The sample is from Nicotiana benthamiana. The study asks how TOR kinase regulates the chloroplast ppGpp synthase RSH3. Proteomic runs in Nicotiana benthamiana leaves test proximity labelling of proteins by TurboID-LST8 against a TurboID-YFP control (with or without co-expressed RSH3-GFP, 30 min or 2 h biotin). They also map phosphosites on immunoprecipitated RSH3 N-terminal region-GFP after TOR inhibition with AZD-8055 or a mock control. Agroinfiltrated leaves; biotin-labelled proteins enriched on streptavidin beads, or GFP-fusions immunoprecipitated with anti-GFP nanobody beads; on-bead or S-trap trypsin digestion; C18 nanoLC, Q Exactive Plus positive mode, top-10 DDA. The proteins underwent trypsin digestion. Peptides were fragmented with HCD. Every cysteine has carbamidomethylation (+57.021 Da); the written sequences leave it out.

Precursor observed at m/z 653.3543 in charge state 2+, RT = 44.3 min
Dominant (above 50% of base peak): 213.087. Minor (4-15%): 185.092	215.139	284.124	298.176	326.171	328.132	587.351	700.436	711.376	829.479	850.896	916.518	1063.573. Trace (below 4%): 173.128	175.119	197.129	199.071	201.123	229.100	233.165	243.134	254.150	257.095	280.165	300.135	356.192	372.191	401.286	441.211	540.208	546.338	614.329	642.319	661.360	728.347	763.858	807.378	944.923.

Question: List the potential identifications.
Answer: ELFSEIGELIR
Confidence: 99%
Competing matches: none close

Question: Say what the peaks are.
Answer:
* 916.518 = y8
* 587.351 = y5
* 215.139 = a2
* 1063.573 = y9
* 700.436 = y6
* 829.479 = y7
* 243.134 = b2
* 175.119 = y1
* 372.191 = b3-H2O
* 401.286 = y3

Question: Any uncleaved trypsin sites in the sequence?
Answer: Zero missed sites.

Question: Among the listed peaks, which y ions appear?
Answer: y1, y3, y5, y6, y7, y8 and y9.